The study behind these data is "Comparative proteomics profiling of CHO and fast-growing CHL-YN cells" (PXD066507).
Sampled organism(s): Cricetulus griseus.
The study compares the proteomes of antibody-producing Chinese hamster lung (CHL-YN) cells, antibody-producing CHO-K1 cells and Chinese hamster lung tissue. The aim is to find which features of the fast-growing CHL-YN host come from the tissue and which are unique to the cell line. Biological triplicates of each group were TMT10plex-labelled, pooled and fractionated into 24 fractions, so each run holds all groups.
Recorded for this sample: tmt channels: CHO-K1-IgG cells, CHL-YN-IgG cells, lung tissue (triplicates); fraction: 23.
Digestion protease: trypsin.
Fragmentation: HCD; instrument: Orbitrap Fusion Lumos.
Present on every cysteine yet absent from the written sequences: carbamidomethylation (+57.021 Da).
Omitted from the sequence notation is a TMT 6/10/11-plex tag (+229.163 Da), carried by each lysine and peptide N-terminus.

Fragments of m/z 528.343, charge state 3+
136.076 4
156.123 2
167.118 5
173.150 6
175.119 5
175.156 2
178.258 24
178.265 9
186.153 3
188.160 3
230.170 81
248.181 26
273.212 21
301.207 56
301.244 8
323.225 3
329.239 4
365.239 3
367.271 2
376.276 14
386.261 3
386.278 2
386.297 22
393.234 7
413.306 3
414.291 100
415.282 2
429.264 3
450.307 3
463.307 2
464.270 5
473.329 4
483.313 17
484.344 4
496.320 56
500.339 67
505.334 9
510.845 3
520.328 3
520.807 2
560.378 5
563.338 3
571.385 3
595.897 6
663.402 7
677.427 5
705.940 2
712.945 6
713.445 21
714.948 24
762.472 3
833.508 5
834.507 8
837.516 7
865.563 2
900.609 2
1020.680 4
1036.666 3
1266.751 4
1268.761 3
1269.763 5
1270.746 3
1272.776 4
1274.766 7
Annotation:
imm. Y	136.076
cleaved tag	230.170
a1	365.239
y2++	367.271
y1	376.276
b1	393.234
b2	464.270
y5++	510.845
y6++	560.378
b3	563.338
y7++	595.897
y5	1020.680
Likeliest peptide: YAVSSIKK
Posterior probability: 0.90
Bond coverage: 5 of 7
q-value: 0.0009
Observed mass: 1582.007 Da
Order not shown by the fragments: S4-I6